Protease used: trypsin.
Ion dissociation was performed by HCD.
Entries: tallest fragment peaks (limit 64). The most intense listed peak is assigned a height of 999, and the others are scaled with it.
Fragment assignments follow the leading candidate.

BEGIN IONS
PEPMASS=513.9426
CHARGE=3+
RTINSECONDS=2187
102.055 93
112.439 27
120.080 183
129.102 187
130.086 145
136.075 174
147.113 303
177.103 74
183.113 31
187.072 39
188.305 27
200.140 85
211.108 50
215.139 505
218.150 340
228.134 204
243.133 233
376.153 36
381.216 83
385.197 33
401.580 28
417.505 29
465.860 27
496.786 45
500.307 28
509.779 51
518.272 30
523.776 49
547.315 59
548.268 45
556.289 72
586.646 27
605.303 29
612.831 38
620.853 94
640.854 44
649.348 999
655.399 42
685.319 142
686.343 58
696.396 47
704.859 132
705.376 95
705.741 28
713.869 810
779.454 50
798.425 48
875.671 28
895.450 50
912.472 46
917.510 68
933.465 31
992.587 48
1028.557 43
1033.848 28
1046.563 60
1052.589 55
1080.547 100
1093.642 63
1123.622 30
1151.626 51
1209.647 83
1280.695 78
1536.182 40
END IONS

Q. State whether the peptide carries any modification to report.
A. Modifications to report: none.

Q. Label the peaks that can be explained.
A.
ion	m/z
y1 +K	147.113
y2 +A	218.150
y3 +Y	381.216
y6 +REL	779.454
y8^2 +NV	496.786
y11^2 +GFT	649.348
y12^2 +E	713.869
b2 +IE	243.133
b5 +GFT	548.268
b9^2	523.776
y1-18	129.102
y1-17	130.086
y2-18	200.140
y12-18^2	704.859
a2	215.139
int EG	187.072
immonium E	102.055
immonium F	120.080
immonium Y	136.075

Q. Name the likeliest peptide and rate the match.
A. IEGFTNVRELYAK
ID confidence: high, 99%

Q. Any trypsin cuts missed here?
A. The missed-cleavage count is 1, with no cut after R8.

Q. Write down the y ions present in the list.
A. y1, y2, y3, y6, y8, y11 and y12.